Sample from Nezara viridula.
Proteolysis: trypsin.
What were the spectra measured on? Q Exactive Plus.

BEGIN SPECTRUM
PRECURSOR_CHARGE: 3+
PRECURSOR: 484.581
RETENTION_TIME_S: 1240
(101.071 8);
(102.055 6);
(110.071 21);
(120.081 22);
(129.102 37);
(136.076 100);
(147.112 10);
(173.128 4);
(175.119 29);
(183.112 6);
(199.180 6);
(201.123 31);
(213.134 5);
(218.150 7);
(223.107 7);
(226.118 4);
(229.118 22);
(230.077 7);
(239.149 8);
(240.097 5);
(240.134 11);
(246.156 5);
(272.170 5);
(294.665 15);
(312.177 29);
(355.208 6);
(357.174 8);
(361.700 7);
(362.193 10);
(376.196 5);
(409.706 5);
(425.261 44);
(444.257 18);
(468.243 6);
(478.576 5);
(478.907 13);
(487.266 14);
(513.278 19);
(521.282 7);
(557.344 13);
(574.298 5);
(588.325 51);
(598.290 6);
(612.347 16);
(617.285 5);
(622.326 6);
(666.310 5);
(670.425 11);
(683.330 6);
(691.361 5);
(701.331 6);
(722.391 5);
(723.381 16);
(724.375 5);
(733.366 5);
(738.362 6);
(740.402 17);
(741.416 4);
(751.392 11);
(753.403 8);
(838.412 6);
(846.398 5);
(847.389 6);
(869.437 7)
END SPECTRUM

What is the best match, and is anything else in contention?
QKLDESYYLHR, probability 99%

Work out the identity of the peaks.
175.119 y1 +R
312.177 y2 +H
425.261 y3 +L
213.134 y3²⁺
588.325 y4 +Y
294.665 y4²⁺
751.392 y5 +Y
376.196 y5²⁺
838.412 y6 +S
598.290 y9²⁺ +LDE
239.149 b2-H2O
240.134 b2-NH3
120.081 b2-H2O²⁺
468.243 b4-NH3
683.330 b6-H2O
846.398 b7-H2O
847.389 b7-NH3
101.071 a1
478.576 prec-H2O³⁺
478.907 prec-NH3³⁺
201.123 int. LD-CO
229.118 int. LD
102.055 imm. E
110.071 imm. H
136.076 imm. Y